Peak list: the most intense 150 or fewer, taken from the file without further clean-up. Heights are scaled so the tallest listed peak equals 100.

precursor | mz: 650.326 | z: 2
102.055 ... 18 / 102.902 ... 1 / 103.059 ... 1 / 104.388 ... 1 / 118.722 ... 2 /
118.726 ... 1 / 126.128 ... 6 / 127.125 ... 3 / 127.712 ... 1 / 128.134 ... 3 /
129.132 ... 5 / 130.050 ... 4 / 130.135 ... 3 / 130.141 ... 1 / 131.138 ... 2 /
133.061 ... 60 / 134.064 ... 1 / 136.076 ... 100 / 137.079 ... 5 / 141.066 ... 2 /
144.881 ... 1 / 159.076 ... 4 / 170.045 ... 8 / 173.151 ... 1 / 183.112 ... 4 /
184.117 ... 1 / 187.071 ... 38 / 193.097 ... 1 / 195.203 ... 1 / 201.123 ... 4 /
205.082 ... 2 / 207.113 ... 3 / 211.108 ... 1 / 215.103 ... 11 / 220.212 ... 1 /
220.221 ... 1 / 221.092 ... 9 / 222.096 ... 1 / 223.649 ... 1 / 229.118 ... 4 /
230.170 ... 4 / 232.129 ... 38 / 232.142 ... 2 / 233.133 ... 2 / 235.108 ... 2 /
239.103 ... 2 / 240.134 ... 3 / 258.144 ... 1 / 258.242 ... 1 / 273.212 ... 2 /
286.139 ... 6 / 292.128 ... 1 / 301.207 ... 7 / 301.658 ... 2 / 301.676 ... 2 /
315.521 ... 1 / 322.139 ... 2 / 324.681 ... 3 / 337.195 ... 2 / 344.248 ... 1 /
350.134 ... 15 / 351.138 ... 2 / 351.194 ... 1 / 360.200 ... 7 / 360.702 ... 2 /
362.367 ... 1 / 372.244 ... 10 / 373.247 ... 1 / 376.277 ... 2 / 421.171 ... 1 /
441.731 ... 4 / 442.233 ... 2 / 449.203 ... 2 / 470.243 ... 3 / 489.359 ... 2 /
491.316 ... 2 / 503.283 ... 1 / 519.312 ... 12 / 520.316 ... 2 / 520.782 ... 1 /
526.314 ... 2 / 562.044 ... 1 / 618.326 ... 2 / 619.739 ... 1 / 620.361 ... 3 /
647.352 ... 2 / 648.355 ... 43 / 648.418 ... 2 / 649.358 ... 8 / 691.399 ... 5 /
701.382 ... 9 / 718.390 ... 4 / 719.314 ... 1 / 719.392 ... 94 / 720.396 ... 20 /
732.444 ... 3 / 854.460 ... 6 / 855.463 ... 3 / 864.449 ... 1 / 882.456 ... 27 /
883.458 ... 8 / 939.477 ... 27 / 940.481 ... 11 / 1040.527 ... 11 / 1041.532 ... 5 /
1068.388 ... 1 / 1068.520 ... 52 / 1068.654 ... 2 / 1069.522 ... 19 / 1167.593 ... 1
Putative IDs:
* (+229.16)-AAFEAYGEVN (99%)
Modified residues: a TMT 6/10/11-plex tag on the N-terminus; Monoisotopic mass: 1298.6346 Da; Bonds covered: 9 of 9; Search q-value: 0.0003; Termini: one end was not made by the enzyme; Order taken from the database: none
Peak annotations: {"133.061": "y1", "232.129": "y2", "301.207": "b1", "372.244": "b2", "519.312": "b3", "648.355": "b4", "719.392": "b5", "882.456": "b6", "939.477": "b7", "1068.520": "b8", "1167.593": "b9", "215.103": "y2-NH3", "701.382": "b5-H2O", "864.449": "b6-H2O", "273.212": "a1", "344.248": "a2", "491.316": "a3", "620.361": "a4", "691.399": "a5", "854.460": "a6", "1040.527": "a8", "159.076": "internal GE-CO", "187.071": "internal GE", "193.097": "internal YG-CO", "201.123": "internal EV-CO", "207.113": "internal AY-CO", "211.108": "internal EV-H2O", "221.092": "internal YG", "229.118": "internal EV", "235.108": "internal AY", "286.139": "internal GEV", "292.128": "internal AYG", "350.134": "internal YGE", "421.171": "internal EAYG", "449.203": "internal YGEV", "102.055": "immonium E", "136.076": "immonium Y", "230.170": "tag ion", "126.128": "tag reporter", "127.125": "tag reporter", "128.134": "tag reporter", "129.132": "tag reporter", "130.135": "tag reporter", "130.141": "tag reporter", "131.138": "tag reporter", "103.059": "immonium E M+1", "134.064": "y1 M+1", "137.079": "immonium Y M+1", "222.096": "internal YG M+1", "233.133": "y2 M+1", "351.138": "internal YGE M+1", "373.247": "b2 M+1", "520.316": "b3 M+1", "649.358": "b4 M+1", "720.396": "b5 M+1", "855.463": "a6 M+1", "883.458": "b6 M+1", "940.481": "b7 M+1", "1041.532": "a8 M+1", "1069.522": "b8 M+1"}

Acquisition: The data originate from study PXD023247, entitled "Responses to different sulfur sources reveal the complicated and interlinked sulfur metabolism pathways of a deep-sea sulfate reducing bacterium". Species sampled: Oceanidesulfovibrio marinus. Experimental condition: run type: fraction series; strain: CS1; material: cells. Proteolysis was carried out with trypsin. MS instrument: Q Exactive Plus | fragmentation: HCD.